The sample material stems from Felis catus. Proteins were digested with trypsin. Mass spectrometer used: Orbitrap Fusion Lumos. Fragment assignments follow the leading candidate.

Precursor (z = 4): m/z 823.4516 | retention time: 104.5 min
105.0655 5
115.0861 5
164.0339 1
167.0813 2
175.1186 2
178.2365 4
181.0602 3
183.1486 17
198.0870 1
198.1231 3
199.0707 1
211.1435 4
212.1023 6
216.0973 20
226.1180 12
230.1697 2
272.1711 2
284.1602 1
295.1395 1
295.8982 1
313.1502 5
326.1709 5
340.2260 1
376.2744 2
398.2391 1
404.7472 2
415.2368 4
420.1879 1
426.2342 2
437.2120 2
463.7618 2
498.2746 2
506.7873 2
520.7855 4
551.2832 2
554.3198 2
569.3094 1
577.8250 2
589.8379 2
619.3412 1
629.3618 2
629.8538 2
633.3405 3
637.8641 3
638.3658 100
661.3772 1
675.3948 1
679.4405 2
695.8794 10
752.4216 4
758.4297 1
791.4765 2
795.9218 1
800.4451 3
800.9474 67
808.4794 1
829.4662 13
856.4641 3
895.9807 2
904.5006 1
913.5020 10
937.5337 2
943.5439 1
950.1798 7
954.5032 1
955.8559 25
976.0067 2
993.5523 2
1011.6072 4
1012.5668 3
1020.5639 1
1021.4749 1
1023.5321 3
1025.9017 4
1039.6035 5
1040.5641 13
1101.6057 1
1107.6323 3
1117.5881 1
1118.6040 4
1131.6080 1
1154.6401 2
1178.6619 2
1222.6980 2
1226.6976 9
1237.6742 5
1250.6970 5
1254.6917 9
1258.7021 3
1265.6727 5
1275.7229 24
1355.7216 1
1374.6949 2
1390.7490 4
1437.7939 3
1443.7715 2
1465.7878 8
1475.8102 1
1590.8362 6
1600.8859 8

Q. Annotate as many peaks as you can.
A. y1 (175.1186), y3 (679.4405), y3^2+ (340.2260), y4 (808.4794), y4^2+ (404.7472), y5 (937.5337), y7 (1107.6323), y7^2+ (554.3198), y8 (1178.6619), y8^2+ (589.8379), y9 (1275.7229), y9^2+ (638.3658), y10 (1390.7490), y10^2+ (695.8794), y11^2+ (752.4216), y12 (1600.8859), y12^2+ (800.9474), y14^2+ (913.5020), y19^2+ (1131.6080), y23^3+ (904.5006), y25^3+ (955.8559), y26^3+ (993.5523), y27^3+ (1025.9017), b2 (216.0973), b3 (313.1502), b4 (426.2342), b13 (1254.6917), b15 (1465.7878), y9-NH3 (1258.7021), y9-H2O^2+ (629.3618), y9-NH3^2+ (629.8538), y13-NH3^2+ (856.4641), b2-H2O (198.0870), b2-NH3 (199.0707), b3-H2O (295.1395), b13-NH3 (1237.6742), b13-NH3^2+ (619.3412), a4 (398.2391), a13 (1226.6976), a15 (1437.7939), internal PI-CO (183.1486), internal QP-CO (198.1231), internal PI (211.1435), internal PN (212.1023), internal QP (226.1180), internal PID (326.1709), internal PNPQ (437.2120), internal PQPID (551.2832), tag ion (230.1697)

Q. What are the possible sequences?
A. SQPIPGPRPVGPAPNPQPIDPAGLEEFK(+229.16)R (confidence 0.99)

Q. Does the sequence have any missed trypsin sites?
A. Number missed: 1, directly after K28.

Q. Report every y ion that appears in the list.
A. y1, y3, y4, y5, y7, y8, y9, y10, y11, y12, y14, y19, y23, y25, y26 and y27.

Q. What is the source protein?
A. Plasmalemma vesicle associated protein (PLVAP, A0ABI8A7S7), residues 393 to 421.